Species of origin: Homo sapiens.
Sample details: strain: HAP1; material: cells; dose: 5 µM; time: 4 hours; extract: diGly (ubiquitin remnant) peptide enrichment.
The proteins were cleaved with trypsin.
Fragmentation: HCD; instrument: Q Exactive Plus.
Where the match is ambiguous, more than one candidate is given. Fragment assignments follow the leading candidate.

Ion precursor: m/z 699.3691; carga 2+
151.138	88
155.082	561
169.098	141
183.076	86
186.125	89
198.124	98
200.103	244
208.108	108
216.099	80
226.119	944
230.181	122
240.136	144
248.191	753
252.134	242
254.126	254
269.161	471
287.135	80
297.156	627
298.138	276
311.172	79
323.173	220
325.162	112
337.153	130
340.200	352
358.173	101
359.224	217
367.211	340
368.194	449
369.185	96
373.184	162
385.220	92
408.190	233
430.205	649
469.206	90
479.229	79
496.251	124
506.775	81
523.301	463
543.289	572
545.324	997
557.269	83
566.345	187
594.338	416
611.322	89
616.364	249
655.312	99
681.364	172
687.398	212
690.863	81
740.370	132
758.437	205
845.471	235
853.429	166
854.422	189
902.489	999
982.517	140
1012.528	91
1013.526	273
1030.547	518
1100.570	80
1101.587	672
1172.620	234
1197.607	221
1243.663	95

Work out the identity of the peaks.
m/z 151.138: y1 +K[Label:2H(4)]
m/z 248.191: y2 +P
m/z 545.324: y5 +PAE
m/z 616.364: y6 +A
m/z 687.398: y7 +A
m/z 758.437: y8 +A
m/z 845.471: y9 +S
m/z 902.489: y10 +G
m/z 1030.547: y11 +Q
m/z 1101.587: y12 +A
m/z 1172.620: y13 +A
m/z 1243.663: y14 +A
m/z 155.082: b2 +GP
m/z 226.119: b3 +A
m/z 297.156: b4 +A
m/z 368.194: b5 +A
m/z 496.251: b6 +Q
m/z 230.181: y2-H2O
m/z 359.224: y3-H2O
m/z 1012.528: y11-H2O
m/z 1013.526: y11-NH3
m/z 506.775: y11-H2O++
m/z 208.108: b3-H2O
m/z 479.229: b6-NH3
m/z 198.124: a3
m/z 269.161: a4
m/z 340.200: a5
m/z 690.863: p-NH3++
m/z 169.098: internal-PA
m/z 200.103: internal-AQ
m/z 216.099: internal-GSA
m/z 240.136: internal-PAA
m/z 287.135: internal-GSAA
m/z 298.138: internal-PAE
m/z 311.172: internal-PAAA

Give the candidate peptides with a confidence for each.
GPAAAQGSAAAPAEPK[Label:2H(4)]
Confidence: 99%

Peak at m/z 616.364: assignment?
The peak at m/z 616.364 belongs to y6, i.e. the last 6 residues (APAEPK), charge 1+.

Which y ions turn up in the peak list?
y1, y2, y5, y6, y7, y8, y9, y10, y11, y12, y13 and y14.

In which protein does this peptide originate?
Ubiquilin-2 (UBQLN2, Q9UHD9), residues 16 to 31.